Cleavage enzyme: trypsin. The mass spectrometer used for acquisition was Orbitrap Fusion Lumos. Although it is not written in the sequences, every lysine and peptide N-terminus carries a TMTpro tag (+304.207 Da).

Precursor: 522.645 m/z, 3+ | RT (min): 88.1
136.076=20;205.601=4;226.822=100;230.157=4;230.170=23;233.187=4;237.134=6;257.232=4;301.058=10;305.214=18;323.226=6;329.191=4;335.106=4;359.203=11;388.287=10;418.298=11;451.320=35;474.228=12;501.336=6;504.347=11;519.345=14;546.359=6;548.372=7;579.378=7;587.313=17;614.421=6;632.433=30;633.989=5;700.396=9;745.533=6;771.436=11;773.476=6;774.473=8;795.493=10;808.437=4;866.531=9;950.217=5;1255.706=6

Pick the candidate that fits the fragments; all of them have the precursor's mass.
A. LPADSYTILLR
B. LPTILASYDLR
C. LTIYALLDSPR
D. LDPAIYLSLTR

The peptide is LTIYALLDSPR (C). b and y ions matched: 1 for A, 1 for B, 10 for C and 1 for D.

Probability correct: 99%
What each peak is: {"632.43": "b3", "136.08": "immonium Y", "305.21": "cleaved tag", "587.31": "y5", "519.35": "b2", "474.23": "y4", "771.44": "y7", "418.30": "b1", "359.20": "y3", "795.49": "b4", "866.53": "b5", "700.40": "y6", "501.34": "b2-H2O", "614.42": "b3-H2O"}